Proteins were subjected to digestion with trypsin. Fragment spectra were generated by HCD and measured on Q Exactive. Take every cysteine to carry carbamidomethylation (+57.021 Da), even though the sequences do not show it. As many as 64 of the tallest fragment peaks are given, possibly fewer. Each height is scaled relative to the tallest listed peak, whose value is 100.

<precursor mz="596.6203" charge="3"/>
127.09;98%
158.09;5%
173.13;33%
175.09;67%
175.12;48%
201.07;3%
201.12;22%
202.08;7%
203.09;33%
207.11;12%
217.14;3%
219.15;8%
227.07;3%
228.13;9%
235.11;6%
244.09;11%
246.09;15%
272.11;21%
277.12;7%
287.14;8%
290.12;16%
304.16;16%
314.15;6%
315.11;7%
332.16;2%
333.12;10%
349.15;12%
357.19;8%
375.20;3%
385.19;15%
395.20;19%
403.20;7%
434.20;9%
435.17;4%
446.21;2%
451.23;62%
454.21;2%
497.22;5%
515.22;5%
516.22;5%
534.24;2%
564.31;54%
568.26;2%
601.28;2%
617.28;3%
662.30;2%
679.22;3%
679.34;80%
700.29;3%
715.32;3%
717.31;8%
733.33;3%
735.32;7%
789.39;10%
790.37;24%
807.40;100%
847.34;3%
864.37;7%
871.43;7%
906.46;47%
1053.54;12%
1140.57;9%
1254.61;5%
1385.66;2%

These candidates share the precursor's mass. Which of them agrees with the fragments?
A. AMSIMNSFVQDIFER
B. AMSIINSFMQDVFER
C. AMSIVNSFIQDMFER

AMSIMNSFVQDIFER, option A.

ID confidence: confident
Annotation: y6 at 807.40, y5 at 679.34, a2 at 175.09, y3 at 451.23, y4 at 564.31, y1 at 175.12, y7 at 906.46, SI-28 internal at 173.13, b2 at 203.09, y6-17 at 790.37, SI internal at 201.12, b3-18 at 272.11, y6-18(2+) at 395.20, y2 at 304.16, b3 at 290.12, MN internal at 246.09, b4-18 at 385.19, y8 at 1053.54, SF-28 internal at 207.11, NSF internal at 349.15, QD internal at 244.09, y6-18 at 789.39, MNS internal at 333.12, VQ internal at 228.13, y3-17 at 434.20, y9 at 1140.57, y2-17 at 287.14, b7-18 at 717.31, b4 at 403.20, FE internal at 277.12, NS internal at 202.08, b8-18 at 864.37, b7 at 735.32, MNS-18 internal at 315.11, SF internal at 235.11, MSI-18 internal at 314.15, y10 at 1254.61, y1-17 at 158.09, a4 at 375.20, MSI internal at 332.16, y11 at 1385.66, SIMN internal at 446.21, b5 at 534.24